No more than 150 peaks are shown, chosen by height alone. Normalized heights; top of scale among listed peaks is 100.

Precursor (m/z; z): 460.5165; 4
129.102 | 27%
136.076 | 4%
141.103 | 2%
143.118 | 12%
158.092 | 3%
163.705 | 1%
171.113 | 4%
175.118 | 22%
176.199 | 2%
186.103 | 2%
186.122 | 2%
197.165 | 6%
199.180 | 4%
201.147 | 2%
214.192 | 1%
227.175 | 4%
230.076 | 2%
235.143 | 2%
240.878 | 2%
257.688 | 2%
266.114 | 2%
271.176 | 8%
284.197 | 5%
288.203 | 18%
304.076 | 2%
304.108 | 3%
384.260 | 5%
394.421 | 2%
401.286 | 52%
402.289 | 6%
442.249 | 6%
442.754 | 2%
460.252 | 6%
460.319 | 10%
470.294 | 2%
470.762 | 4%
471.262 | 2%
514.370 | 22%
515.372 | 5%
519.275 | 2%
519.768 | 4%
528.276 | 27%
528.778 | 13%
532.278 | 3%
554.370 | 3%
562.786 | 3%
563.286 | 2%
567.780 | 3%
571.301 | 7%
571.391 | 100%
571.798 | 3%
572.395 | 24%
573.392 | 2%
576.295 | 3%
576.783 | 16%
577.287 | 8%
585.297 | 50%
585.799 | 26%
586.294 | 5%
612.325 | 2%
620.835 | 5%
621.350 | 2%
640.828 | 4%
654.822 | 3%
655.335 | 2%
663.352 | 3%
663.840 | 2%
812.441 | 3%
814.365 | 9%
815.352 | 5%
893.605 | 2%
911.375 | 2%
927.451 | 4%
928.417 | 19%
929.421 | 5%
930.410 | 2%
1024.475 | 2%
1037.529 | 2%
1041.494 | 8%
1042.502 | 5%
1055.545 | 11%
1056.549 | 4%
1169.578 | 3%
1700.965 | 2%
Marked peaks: 175.118: y1 +R; 288.203: y2 +L; 401.286: y3 +L; 201.147: y3++; 514.370: y4 +I; 257.688: y4++; 571.391: y5 +G; 470.294: b4; 442.249: b8++; 470.762: b9++ +G; 1055.545: b10 +D; 528.276: b10++; 1169.578: b11 +N; 585.297: b11++; 158.092: y1-NH3; 271.176: y2-NH3; 384.260: y3-NH3; 554.370: y5-NH3; 1037.529: b10-H2O; 519.275: b10-H2O++; 519.768: b10-NH3++; 576.295: b11-H2O++; 576.783: b11-NH3++; 654.822: b13-NH3++; 214.192: a2; 143.118: int. GI-CO; 171.113: int. GI; 199.180: int. IL-CO; 227.175: int. IL; 230.076: int. DN; 284.197: int. GIL; 402.289: y3 isotope; 442.754: b8++ isotope; 471.262: b9++ isotope; 515.372: y4 isotope; 528.778: b10++ isotope; 572.395: y5 isotope; 577.287: b11-NH3++ isotope; 585.799: b11++ isotope; 1056.549: b10 isotope
ID: KILDRGEAGDNVGILLR, 99%
Mods: none
Calculated mass: 1838.0374 Da
Intensity explained: 73%
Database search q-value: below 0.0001
Residues the ladder does not order: K1-D4, R5-A8

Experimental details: Sample: Maribacter sp. MAR_2009_72. Sample details: strain: MAR_2009_72 (DSM 29384); material: cells; medium: HaHa_100V with 0.3 g/L casamino acids; treatment: galactose; dose: 2 g/L; time: harvest at OD600 0.25. Protease: trypsin. Spectra from Q Exactive HF, fragmentation method HCD.